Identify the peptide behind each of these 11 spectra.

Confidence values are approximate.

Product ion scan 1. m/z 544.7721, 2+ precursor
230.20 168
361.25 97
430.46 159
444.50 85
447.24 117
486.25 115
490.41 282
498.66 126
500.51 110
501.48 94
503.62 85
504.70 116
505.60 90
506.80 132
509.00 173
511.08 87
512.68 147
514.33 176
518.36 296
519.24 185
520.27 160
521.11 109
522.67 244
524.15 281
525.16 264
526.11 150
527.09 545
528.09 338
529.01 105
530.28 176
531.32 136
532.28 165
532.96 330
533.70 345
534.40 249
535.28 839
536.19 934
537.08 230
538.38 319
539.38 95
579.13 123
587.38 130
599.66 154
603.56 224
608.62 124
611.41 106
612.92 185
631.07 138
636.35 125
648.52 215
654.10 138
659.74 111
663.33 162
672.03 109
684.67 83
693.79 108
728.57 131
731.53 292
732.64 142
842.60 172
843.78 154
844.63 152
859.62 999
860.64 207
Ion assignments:
m/z 230.20: b2
m/z 361.25: y3
m/z 486.25: b4
m/z 490.41: y4
m/z 536.19: parent-H2O++
m/z 603.56: y5
m/z 728.57: b6
m/z 731.53: y6
m/z 732.64: y6 isotope
m/z 859.62: y7
m/z 860.64: y7 isotope
Top candidate: TQQQLEDAR
Match probability: 99%
PTMs: none

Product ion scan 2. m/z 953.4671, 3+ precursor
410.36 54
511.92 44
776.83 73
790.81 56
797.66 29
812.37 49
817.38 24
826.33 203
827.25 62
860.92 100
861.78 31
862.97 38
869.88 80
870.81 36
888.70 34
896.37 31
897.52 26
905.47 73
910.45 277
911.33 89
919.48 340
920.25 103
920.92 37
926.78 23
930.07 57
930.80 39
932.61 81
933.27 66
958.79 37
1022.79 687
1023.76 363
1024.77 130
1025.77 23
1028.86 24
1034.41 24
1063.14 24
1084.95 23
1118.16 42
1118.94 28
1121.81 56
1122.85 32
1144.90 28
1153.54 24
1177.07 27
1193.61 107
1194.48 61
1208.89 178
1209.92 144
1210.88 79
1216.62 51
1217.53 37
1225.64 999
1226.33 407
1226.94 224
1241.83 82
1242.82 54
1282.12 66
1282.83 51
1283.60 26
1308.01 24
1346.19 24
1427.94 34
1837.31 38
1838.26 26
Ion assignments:
m/z 410.36: b4
m/z 511.92: y9++
m/z 826.33: b16++
m/z 869.88: b17++
m/z 910.45: b18-NH3++ or b18-H2O++
m/z 1022.79: y9 or b20-H2O++
Top candidate: APQIPGVEHVGGDM[Oxidation]FVSVPQGDAIFM[Oxidation]K
Match probability: 90%
PTMs: oxidation on M14 and oxidation on M26

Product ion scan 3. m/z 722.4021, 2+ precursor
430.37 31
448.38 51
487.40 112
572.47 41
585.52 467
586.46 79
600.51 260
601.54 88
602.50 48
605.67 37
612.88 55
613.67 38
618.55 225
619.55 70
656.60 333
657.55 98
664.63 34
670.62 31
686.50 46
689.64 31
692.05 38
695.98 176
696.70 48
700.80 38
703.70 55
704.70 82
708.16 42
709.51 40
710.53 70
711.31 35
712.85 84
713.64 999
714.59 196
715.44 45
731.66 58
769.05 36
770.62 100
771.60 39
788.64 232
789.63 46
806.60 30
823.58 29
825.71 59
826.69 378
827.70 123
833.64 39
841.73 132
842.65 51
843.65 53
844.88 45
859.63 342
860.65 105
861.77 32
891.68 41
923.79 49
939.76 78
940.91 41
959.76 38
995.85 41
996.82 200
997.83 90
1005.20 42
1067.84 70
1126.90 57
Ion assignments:
m/z 430.37: b5-H2O
m/z 448.38: b5
m/z 487.40: b6-H2O
m/z 585.52: y7
m/z 586.46: y7 isotope
m/z 600.51: b7-H2O
m/z 601.54: b7-H2O isotope
m/z 618.55: b7
m/z 619.55: b7 isotope
m/z 656.60: y8
m/z 657.55: y8 isotope
m/z 731.66: b8
m/z 770.62: b9-H2O
m/z 771.60: b9-H2O isotope
m/z 788.64: b9
m/z 789.63: b9 isotope
m/z 826.69: y10
m/z 827.70: y10 isotope
m/z 841.73: b10-H2O
m/z 842.65: b10-H2O isotope
m/z 859.63: b10
m/z 860.65: b10 isotope
m/z 939.76: y11
m/z 940.91: y11 isotope
m/z 996.82: y12
m/z 997.83: y12 isotope
m/z 1067.84: y13
m/z 1126.90: b13
Top candidate: SFAAAGLIGAPGLGGGK
Match probability: 99%
PTMs: none

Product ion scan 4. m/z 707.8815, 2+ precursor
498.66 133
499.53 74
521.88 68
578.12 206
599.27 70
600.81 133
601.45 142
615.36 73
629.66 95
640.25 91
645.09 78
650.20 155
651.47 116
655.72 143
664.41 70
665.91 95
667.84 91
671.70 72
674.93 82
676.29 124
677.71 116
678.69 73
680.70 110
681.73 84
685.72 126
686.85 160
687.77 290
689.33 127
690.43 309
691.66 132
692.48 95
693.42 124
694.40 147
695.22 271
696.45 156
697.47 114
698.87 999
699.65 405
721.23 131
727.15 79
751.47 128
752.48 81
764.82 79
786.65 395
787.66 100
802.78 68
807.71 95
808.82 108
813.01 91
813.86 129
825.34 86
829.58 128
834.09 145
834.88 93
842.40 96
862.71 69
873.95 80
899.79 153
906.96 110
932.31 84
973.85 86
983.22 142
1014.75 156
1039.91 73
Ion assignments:
m/z 615.36: y6
m/z 629.66: b6
m/z 698.87: parent-H2O++
m/z 786.65: y8
m/z 787.66: y8 isotope
m/z 899.79: y9
m/z 1014.75: y10
Top candidate: LSSLDIGNNSIGPK
Match probability: 90%
PTMs: none

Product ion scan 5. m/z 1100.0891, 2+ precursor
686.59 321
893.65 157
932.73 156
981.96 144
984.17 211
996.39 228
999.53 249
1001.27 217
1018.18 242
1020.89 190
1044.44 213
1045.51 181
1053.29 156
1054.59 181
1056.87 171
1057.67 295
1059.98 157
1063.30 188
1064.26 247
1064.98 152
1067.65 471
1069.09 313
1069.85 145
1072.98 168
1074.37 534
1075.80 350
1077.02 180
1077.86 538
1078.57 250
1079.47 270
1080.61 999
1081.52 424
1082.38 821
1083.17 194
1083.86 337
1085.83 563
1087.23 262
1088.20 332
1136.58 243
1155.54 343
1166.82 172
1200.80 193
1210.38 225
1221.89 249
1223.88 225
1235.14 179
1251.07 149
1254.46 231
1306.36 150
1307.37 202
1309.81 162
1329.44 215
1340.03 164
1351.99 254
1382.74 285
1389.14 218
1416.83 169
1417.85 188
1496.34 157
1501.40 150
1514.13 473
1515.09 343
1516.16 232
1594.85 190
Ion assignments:
m/z 686.59: y6
m/z 893.65: y16++
m/z 932.73: b9-NH3
m/z 999.53: y9
m/z 1200.80: b11
m/z 1251.07: y11
m/z 1351.99: y12
m/z 1514.13: b14
Top candidate: ITQATVAYTNHTVLPEALEK
Match probability: 90%
PTMs: none

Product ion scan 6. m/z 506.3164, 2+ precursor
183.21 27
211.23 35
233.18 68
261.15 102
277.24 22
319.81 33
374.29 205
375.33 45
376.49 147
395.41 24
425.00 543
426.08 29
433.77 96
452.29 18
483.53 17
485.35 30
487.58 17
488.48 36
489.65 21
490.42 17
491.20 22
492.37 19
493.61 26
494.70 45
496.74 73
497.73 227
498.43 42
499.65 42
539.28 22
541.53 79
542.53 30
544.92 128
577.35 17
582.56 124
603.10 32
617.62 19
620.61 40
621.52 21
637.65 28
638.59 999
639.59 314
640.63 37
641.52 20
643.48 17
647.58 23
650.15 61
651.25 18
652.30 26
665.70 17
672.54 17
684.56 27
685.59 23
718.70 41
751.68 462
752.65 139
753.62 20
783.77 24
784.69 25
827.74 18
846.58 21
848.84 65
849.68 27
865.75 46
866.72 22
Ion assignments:
m/z 233.18: a2
m/z 261.15: b2
m/z 374.29: b3
m/z 375.33: b3 isotope
m/z 376.49: y7++
m/z 425.00: y8++
m/z 497.73: parent-H2O++
m/z 541.53: y5
m/z 542.53: y5 isotope
m/z 638.59: y6
m/z 639.59: y6 isotope
m/z 751.68: y7
m/z 752.65: y7 isotope
m/z 848.84: y8
m/z 849.68: y8 isotope
m/z 865.75: b8
m/z 866.72: b8 isotope
Top candidate: YPLPPLLAK
Match probability: 95%
PTMs: none

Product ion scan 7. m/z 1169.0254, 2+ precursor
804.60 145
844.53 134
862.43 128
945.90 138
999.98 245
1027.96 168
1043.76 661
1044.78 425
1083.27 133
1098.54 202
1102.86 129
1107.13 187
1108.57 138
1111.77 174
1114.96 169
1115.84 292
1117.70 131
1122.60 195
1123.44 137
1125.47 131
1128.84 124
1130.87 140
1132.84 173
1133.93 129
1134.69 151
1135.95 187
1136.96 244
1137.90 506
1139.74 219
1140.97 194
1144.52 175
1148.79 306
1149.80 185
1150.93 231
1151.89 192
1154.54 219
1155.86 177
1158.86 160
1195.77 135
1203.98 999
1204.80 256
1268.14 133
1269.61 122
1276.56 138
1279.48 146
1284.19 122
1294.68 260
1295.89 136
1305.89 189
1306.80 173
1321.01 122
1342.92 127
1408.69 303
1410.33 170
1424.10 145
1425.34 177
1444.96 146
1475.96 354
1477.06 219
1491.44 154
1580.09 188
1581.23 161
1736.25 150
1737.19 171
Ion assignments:
m/z 804.60: y6
m/z 844.53: b8-H2O
m/z 862.43: b8
m/z 1043.76: y9
m/z 1044.78: y9 isotope
m/z 1158.86: y10
m/z 1294.68: b12
m/z 1305.89: y11
m/z 1306.80: y11 isotope
m/z 1475.96: y13
m/z 1477.06: y13 isotope
Top candidate: MSNVSDLDGLM[Oxidation]DPAAYEEHVK
Match probability: 85%
PTMs: oxidation on M11

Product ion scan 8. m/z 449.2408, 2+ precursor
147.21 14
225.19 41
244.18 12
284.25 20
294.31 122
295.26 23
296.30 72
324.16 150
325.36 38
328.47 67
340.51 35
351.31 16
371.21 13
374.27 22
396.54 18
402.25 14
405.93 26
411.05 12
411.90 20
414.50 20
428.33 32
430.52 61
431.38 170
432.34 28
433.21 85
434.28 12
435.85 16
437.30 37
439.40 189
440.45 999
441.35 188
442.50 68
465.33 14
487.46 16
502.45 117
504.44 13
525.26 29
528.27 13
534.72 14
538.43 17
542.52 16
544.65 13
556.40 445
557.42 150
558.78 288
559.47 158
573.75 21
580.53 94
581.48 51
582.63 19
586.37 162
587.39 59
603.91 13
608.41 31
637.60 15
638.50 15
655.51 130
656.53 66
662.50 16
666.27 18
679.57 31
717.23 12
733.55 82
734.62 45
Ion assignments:
m/z 225.19: b2-H2O
m/z 294.31: y2
m/z 324.16: b3-H2O
m/z 328.47: y5++
m/z 439.40: b4-H2O
m/z 440.45: parent-H2O++
m/z 556.40: y4
m/z 557.42: y4 isotope
m/z 586.37: b5-H2O
m/z 587.39: b5-H2O isotope
m/z 655.51: y5
m/z 656.53: y5 isotope
m/z 733.55: b6-H2O
m/z 734.62: b6-H2O isotope
Top candidate: ELVDFFK
Match probability: 98%
PTMs: none

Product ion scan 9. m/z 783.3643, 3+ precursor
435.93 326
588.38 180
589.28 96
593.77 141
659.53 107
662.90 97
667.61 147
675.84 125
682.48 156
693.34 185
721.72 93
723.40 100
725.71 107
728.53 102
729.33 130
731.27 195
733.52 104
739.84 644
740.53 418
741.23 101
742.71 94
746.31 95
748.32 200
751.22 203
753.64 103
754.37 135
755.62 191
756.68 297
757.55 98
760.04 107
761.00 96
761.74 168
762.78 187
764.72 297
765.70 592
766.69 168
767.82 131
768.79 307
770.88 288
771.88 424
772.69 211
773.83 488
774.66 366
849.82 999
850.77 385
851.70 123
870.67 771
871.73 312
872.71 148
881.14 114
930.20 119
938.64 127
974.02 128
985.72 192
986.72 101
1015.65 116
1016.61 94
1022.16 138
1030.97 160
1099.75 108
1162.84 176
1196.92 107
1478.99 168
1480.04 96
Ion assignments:
m/z 435.93: y8++
m/z 588.38: y5
m/z 659.53: y6
m/z 667.61: y12++
m/z 682.48: b11++
m/z 731.27: b12-H2O++
m/z 739.84: b12++
m/z 741.23: y13++
m/z 753.64: b6
m/z 755.62: y7-H2O
m/z 773.83: y7
m/z 870.67: y8
m/z 871.73: y8 isotope
m/z 881.14: b15++
m/z 938.64: b16++
m/z 974.02: b17++
m/z 985.72: y9
m/z 986.72: y9 isotope
m/z 1015.65: b8
m/z 1016.61: b8 isotope
m/z 1099.75: y10
m/z 1162.84: b9
m/z 1478.99: b12
m/z 1480.04: b12 isotope
Top candidate: VLHQQM[Oxidation]DFFSNDPNADAINR
Match probability: 99%
PTMs: oxidation on M6

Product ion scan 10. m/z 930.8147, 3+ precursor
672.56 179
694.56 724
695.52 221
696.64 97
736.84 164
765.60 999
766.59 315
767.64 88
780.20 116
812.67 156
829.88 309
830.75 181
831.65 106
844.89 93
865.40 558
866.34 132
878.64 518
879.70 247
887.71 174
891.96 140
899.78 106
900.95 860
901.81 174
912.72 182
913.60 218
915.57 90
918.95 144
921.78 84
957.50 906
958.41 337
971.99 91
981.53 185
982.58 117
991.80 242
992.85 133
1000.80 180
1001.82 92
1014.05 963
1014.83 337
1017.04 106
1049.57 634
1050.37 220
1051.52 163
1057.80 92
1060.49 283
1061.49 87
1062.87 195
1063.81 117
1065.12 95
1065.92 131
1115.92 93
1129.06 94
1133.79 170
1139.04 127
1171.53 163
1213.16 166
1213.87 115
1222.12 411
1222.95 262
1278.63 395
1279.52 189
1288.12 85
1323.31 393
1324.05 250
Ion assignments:
m/z 672.56: b7
m/z 694.56: y6
m/z 695.52: y6 isotope
m/z 765.60: y7
m/z 766.59: y7 isotope
m/z 780.20: b16++
m/z 812.67: b9-H2O
m/z 829.88: b17++
m/z 865.40: b18++
m/z 878.64: y8
m/z 879.70: y8 isotope
m/z 887.71: b10
m/z 900.95: b19++
m/z 957.50: b20++
m/z 991.80: y9
m/z 992.85: y9 isotope
m/z 1000.80: b11
m/z 1001.82: b11 isotope
m/z 1014.05: b21++
m/z 1060.49: y21++
m/z 1062.87: y10
m/z 1063.81: y10 isotope
m/z 1133.79: y11
m/z 1171.53: b24++
m/z 1222.12: b25++
m/z 1278.63: b26-H2O++
Top candidate: IIMSAGVSAGIDSNLEVAALLADETMAK
Match probability: 90%
PTMs: none

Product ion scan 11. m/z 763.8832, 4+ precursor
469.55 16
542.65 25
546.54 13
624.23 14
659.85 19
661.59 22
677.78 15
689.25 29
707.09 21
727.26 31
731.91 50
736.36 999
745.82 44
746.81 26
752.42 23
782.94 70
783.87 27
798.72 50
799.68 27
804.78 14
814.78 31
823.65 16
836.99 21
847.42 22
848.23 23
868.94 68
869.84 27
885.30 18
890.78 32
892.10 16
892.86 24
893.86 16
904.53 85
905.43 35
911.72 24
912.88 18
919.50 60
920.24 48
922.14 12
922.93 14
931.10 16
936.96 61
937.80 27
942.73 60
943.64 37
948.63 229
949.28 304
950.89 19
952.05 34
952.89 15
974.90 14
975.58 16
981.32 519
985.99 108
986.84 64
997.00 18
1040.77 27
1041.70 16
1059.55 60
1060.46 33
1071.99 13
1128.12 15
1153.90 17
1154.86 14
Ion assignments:
m/z 736.36: b13-H2O++
m/z 948.63: y25+++
m/z 985.99: y18++
Top candidate: IPSSEVWHFYAGDPLTVLEIHDNGEVK
Match probability: 99%
PTMs: none

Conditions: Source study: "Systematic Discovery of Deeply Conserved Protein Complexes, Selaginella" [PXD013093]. The analysed material came from Selaginella moellendorffii. The peptides come from proteins digested with trypsin. Mass spectrometer: Orbitrap Fusion Lumos. The fragment scans are low resolution (about ±0.5 m/z).